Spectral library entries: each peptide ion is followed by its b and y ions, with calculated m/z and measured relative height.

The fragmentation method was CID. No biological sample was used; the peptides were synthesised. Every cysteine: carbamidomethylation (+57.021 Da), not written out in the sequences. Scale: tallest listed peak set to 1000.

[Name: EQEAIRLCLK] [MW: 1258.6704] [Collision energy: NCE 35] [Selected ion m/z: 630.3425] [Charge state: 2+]
m/z,rel_int,assignment
258.108,80,b2
260.197,140,y2
387.151,60,b3
401.752,100,y6(2+)
420.228,240,y3
437.271,200,y7(2+)
458.188,40,b4
500.748,60,b8(2+)
501.792,240,y8(2+)
533.312,270,y4
557.290,500,b9(2+)
565.821,1000,y9(2+)
571.272,80,b5
689.413,580,y5
727.373,210,b6
802.497,360,y6
840.457,220,b7
873.534,550,y7
1000.488,330,b8
1002.576,630,y8
1113.572,570,b9
1130.635,40,y9

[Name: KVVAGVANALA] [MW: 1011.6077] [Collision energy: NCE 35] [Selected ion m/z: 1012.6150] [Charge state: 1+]
m/z,rel_int,assignment
327.239,20,b3
398.276,30,b4
455.298,30,b5
554.366,130,b6
615.346,20,y7
625.403,140,b7
686.383,30,y8
739.446,90,b8
785.452,30,y9
810.483,460,b9
884.520,20,y10
923.567,1000,b10

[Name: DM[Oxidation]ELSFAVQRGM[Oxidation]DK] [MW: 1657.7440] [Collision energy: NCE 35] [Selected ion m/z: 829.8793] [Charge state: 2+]
m/z,rel_int,assignment
263.070,43,b2
392.112,106,b3
466.197,64,y4
505.196,43,b4
534.269,21,y9(2+)
577.785,64,y10(2+)
592.228,43,b5
622.298,106,y5
625.795,21,b11(2+)
634.327,192,y11(2+)
698.848,149,y12(2+)
699.313,21,b12(2+)
739.297,43,b6
750.356,149,y6
756.827,106,b13(2+)
772.366,1000,y13(2+)
810.334,43,b7
849.425,149,y7
909.402,43,b8
920.462,149,y8
1067.530,170,y9
1154.562,255,y10
1193.562,85,b10
1250.583,21,b11
1267.646,43,y11
1397.619,43,b12
1512.646,85,b13

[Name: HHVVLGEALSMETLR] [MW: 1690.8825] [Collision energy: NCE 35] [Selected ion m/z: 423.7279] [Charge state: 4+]
m/z,rel_int,assignment
175.119,85,y1
187.600,37,b3(2+)
195.129,37,y3(2+)
237.135,134,b4(2+)
258.142,159,b7(3+)
259.650,61,y4(2+)
275.125,61,b2
288.203,73,y2
293.677,73,b5(2+)
319.515,159,b9(3+)
322.187,37,b6(2+)
325.171,415,y5(2+)
348.526,598,b10(3+)
368.687,695,y6(2+)
374.194,122,b3
386.709,476,b7(2+)
389.251,415,y3
392.206,98,b11(3+)
435.220,207,b12(3+)
468.903,183,b13(3+)
473.262,207,b4
478.769,792,b9(2+)
506.598,24,b14(3+)
518.293,817,y4
518.948,219,y14(3+)
522.285,1000,b10(2+)
553.779,24,y10(2+)
586.346,171,b5
587.805,110,b11(2+)
610.321,24,y11(2+)
643.367,24,b6
649.334,207,y5
652.327,37,b12(2+)
702.851,12,b13(2+)
736.366,219,y6
772.410,37,b7
843.447,146,b8

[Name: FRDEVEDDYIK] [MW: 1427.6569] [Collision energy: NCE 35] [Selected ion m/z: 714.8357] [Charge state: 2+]
m/z,rel_int,assignment
260.197,80,y2
304.177,50,b2
388.682,10,b6(2+)
419.204,120,b3
423.260,390,y3
503.709,30,b8(2+)
538.287,560,y4
548.246,120,b4
585.241,30,b9(2+)
647.315,80,b5
653.314,200,y5
776.357,240,b6
782.357,70,y6
881.425,120,y7
891.384,790,b7
1006.411,1000,b8
1010.468,110,y8
1125.495,150,y9
1169.475,710,b9
1282.559,620,b10

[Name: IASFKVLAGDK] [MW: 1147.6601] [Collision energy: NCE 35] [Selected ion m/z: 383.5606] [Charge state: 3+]
m/z,rel_int,assignment
185.128,150,b2
252.145,30,y5(2+)
301.679,30,y6(2+)
319.161,40,y3
323.700,20,b6(2+)
365.727,120,y7(2+)
390.198,60,y4
439.261,30,y8(2+)
482.777,1000,y9(2+)
501.785,20,b10(2+)
503.282,50,y5
518.295,430,y10(2+)
547.324,20,b5
602.351,20,y6
646.392,20,b6

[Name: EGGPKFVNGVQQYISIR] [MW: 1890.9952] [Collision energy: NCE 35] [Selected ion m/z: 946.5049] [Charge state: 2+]
m/z,rel_int,assignment
375.235,185,y3
443.725,31,b9(2+)
469.241,77,b5
488.319,108,y4
503.788,15,y8(2+)
532.298,15,y9(2+)
557.288,31,b11(2+)
589.320,15,y10(2+)
616.309,108,b6
621.317,15,b12(2+)
638.854,31,y11(2+)
651.382,169,y5
702.849,31,b13(2+)
712.388,31,y12(2+)
715.377,215,b7
759.391,31,b14(2+)
776.436,77,y13(2+)
779.441,231,y6
802.907,31,b15(2+)
824.962,369,y14(2+)
829.420,123,b8
853.473,354,y15(2+)
859.449,62,b16(2+)
881.984,492,y16(2+)
886.442,77,b9
907.500,461,y7
985.510,77,b10
1006.568,123,y8
1063.589,569,y9
1113.569,77,b11
1177.632,1000,y10
1241.627,77,b12
1276.701,800,y11
1404.691,46,b13
1423.769,631,y12
1517.775,138,b14
1551.864,31,y13
1604.807,15,b15
1648.917,15,y14
1717.891,62,b16

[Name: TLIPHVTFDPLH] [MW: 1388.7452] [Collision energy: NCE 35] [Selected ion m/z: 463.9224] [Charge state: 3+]
m/z,rel_int,assignment
215.139,100,b2
328.223,80,b3
331.205,10,b6(2+)
366.214,30,y3
414.716,20,y7(2+)
425.276,70,b4
455.263,20,b8(2+)
483.246,70,y8(2+)
531.772,200,y9(2+)
561.303,10,b10(2+)
562.335,10,b5
588.314,1000,y10(2+)
617.845,10,b11(2+)
628.309,20,y5
644.856,30,y11(2+)
729.357,30,y6

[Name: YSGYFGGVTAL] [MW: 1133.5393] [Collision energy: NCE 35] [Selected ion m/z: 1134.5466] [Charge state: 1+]
m/z,rel_int,assignment
517.298,41,y6
618.256,51,b5
664.366,133,y7
675.277,51,b6
732.299,51,b7
827.430,31,y8
831.367,561,b8
884.451,112,y9
932.415,286,b9
971.483,10,y10
1003.452,1000,b10

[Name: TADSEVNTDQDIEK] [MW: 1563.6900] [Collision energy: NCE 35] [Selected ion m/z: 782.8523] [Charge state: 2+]
m/z,rel_int,assignment
276.155,50,y2
288.119,50,b3
375.151,30,b4
389.239,50,y3
504.266,260,y4
603.262,250,b6
632.325,120,y5
639.296,20,y11(2+)
696.810,120,y12(2+)
717.305,70,b7
732.328,10,y13(2+)
747.352,250,y6
818.353,50,b8
848.400,300,y7
933.380,60,b9
962.443,1000,y8
1061.438,580,b10
1176.465,40,b11
1190.554,90,y10
1277.586,100,y11
1289.549,70,b12
1392.613,60,y12
1418.592,50,b13

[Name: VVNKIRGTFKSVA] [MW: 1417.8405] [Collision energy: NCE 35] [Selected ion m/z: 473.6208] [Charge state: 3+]
m/z,rel_int,assignment
189.123,20,y2
199.144,90,b2
276.155,10,y3
313.187,20,b3
355.737,40,b6(2+)
384.248,20,b7(2+)
433.248,40,y8(2+)
434.772,300,b8(2+)
441.282,250,b4
489.790,90,y9(2+)
508.306,30,b9(2+)
551.319,10,y5
553.838,90,y10(2+)
554.366,90,b5
572.353,260,b10(2+)
610.859,1000,y11(2+)
615.870,130,b11(2+)
652.366,20,y6
660.393,180,y12(2+)
665.404,90,b12(2+)
709.388,20,y7
710.467,10,b6
1015.605,10,b9

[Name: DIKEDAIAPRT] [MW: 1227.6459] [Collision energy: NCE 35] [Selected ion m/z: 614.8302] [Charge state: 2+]
m/z,rel_int,assignment
357.213,30,b3
372.206,10,y7(2+)
373.219,160,y3
428.724,10,b8(2+)
436.727,10,y8(2+)
444.257,280,y4
477.251,20,b9(2+)
486.256,90,b4
500.775,670,y9(2+)
555.301,230,b10(2+)
557.341,1000,y5
601.283,80,b5
628.378,200,y6
672.320,20,b6
743.405,240,y7
785.404,120,b7
856.441,100,b8
872.447,340,y8
1000.542,50,y9

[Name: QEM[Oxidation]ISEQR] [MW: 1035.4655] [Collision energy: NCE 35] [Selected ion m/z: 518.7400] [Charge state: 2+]
m/z,rel_int,assignment
175.119,102,y1
258.108,71,b2
303.178,1000,y2
390.189,214,y6(2+)
405.144,71,b3
432.220,326,y3
454.711,41,y7(2+)
605.260,20,b5
632.336,347,y5
734.303,51,b6
779.372,173,y6
862.361,20,b7

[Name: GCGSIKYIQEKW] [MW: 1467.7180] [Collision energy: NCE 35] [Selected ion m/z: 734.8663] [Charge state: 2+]
m/z,rel_int,assignment
218.059,30,b2
275.081,30,b3
333.192,220,y2
362.113,40,b4
440.223,90,b8(2+)
462.235,110,y3
475.197,120,b5
497.771,20,y7(2+)
504.253,10,b9(2+)
554.313,40,y8(2+)
568.774,50,b10(2+)
590.293,160,y4
597.830,50,y9(2+)
603.292,110,b6
626.340,220,y10(2+)
632.821,310,b11(2+)
703.377,210,y5
706.356,60,y11(2+)
766.355,190,b7
866.441,310,y6
879.439,630,b8
994.536,340,y7
1007.498,620,b9
1107.620,90,y8
1136.541,1000,b10
1194.652,40,y9
1251.673,110,y10
1264.635,140,b11